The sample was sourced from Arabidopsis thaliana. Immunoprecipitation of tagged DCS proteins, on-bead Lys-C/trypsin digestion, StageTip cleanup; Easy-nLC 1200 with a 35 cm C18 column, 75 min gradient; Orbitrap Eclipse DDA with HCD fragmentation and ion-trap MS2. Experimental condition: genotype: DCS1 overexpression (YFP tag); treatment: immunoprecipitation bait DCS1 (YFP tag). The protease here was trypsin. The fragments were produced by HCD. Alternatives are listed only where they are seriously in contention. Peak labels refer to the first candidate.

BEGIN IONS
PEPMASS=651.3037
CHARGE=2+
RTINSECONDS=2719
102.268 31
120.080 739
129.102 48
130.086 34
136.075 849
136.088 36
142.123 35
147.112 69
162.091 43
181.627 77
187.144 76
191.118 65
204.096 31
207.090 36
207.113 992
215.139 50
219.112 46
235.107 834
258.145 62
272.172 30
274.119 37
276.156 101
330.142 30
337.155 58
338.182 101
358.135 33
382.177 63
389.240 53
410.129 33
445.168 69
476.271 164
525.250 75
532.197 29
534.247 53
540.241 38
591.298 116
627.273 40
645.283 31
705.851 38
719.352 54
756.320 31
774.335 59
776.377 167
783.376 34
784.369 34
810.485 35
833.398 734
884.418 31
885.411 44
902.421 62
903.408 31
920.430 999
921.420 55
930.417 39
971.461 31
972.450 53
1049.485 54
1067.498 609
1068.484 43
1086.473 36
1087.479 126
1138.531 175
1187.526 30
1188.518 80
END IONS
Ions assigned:
y(1)+ +K 147.112
y(2)+ +E 276.156
y(3)+ +I 389.240
y(4)+ +S 476.271
y(5)+ +D 591.298
y(6)+ +Q 719.352
y(7)+ +G 776.377
y(8)+ +G 833.398
y(9)+ +S 920.430
y(10)+ +F 1067.498
y(10)++ 534.247
y(11)+ +A 1138.531
b(2)+ +YA 235.107
b(3)+ +F 382.177
y(1)-H2O+ 129.102
y(1)-NH3+ 130.086
y(2)-H2O+ 258.145
y(9)-H2O+ 902.421
y(9)-NH3+ 903.408
y(10)-H2O+ 1049.485
y(10)-H2O++ 525.250
a(2)+ 207.113
AF-CO internal 191.118
AF internal 219.112
SGGQ internal 330.142
GGQD internal 358.135
immonium F 120.080
immonium Y 136.075
Proposed peptides:
  YAFSGGQDSIEK [near certain, 99%]
PTMs: none | Monoisotopic mass: 1300.5935 Da | Precursor error: -0.5 ppm | Bonds covered: 11 of 11 | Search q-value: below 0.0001